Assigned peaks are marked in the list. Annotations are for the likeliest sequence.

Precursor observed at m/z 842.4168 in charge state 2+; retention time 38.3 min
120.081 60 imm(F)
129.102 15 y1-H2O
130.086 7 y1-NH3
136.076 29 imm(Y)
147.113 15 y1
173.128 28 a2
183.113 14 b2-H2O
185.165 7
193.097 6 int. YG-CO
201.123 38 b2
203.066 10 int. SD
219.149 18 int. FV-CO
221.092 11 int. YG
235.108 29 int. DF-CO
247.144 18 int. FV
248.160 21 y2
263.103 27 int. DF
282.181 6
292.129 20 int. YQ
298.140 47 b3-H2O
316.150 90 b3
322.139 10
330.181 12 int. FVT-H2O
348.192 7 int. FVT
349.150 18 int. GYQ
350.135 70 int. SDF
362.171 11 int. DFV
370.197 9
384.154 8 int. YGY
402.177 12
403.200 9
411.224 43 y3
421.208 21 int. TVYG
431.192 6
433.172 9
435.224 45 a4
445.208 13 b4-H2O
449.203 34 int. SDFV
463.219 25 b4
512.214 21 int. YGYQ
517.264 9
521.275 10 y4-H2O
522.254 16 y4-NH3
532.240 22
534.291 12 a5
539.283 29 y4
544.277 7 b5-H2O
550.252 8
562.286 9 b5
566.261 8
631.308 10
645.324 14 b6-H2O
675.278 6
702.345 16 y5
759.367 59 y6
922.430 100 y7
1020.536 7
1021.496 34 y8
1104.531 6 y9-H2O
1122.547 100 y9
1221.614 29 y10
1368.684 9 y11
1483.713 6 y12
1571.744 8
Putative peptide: ISDFVTVYGYQYTK
Confidence: firm
Bond coverage: 12 of 13 | Protein's organism: Roseburia intestinalis | Order taken from the database: I1-S2

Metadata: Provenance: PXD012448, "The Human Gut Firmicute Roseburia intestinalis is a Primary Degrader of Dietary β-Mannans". The sample comes from Roseburia intestinalis L1-82. The study asks how the gut Firmicute Roseburia intestinalis degrades dietary β-mannans. Cultures grown on YCFA with glucose or acetylated galactoglucomannan (AcGGM) as sole carbon source were compared by label-free proteomics of gel-fractionated proteins. Sample conditions: strain: L1-82; genome: PRJNA30005; medium: YCFA with 0.5% acetylated galactoglucomannan; time: mid-exponential phase. enzyme=trypsin. The instrument was Q Exactive, and the fragmentation method was HCD.